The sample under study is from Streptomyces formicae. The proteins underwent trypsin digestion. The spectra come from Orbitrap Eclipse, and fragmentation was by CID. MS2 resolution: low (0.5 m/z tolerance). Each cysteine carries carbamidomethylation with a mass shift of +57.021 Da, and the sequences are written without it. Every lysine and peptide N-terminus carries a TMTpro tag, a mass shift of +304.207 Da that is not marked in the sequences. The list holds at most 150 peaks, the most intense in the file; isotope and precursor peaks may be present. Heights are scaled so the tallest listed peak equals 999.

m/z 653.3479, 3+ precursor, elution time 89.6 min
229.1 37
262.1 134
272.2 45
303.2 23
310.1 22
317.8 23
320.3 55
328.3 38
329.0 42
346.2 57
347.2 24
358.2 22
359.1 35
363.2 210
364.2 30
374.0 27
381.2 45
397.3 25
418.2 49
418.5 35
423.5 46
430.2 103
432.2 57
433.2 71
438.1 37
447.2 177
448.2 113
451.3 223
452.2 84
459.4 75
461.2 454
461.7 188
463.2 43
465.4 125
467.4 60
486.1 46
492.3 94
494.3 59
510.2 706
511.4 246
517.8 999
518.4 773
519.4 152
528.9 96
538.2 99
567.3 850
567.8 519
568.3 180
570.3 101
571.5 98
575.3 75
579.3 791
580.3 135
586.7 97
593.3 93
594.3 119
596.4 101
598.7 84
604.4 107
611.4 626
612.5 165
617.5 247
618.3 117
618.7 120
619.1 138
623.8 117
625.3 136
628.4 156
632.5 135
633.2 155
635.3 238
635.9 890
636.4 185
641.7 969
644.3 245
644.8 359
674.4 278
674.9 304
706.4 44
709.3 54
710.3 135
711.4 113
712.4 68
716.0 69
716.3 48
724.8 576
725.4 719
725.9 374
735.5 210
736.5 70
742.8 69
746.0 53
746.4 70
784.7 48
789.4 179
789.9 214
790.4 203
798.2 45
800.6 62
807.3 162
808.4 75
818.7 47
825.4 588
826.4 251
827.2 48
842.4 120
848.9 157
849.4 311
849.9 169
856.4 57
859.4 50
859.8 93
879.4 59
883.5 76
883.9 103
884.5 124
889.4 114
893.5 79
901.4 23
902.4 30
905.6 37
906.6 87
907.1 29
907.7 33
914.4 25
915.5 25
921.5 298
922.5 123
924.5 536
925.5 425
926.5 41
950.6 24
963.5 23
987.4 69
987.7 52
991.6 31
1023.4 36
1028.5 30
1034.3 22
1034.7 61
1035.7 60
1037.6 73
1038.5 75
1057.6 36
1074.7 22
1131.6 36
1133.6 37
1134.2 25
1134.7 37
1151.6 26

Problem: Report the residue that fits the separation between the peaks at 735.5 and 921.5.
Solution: A gap of 186.0 fits tryptophan (W), residue mass 186.1.

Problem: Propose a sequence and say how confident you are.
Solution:
#1 QSASGWLVDVTFTSR [very high]

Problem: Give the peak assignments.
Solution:
y2: 262.1
y3: 363.2
y4: 510.2
y5: 611.4
y6: 710.3
y7: 825.4
y8: 924.5
y9: 1037.6
b1: 433.2
b5: 735.5
b6: 921.5
b7 2+: 517.8
b8: 1133.6
b8 2+: 567.3
b9 2+: 625.3
b10 2+: 674.4
b11 2+: 724.8
b13 2+: 849.4
y5-H2O: 593.3
y5-NH3: 594.3
b12-H2O 2+: 789.4
y4-H2O or a2: 492.3
y3 isotope: 364.2
y4 isotope: 511.4
b5 isotope: 736.5
y7 isotope: 826.4
b6 isotope: 922.5

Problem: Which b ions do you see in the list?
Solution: b1, b5, b6, b7, b8, b9, b10, b11 and b13.

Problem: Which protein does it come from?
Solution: Protein-export membrane protein SecD (KY5_0190c, A0A291Q132), residues 107 to 121.

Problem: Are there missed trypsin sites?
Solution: Zero.

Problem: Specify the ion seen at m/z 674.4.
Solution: You are looking at b10 2+ at m/z 674.4, which corresponds to the first 10 residues (QSASGWLVDV), charge 2+.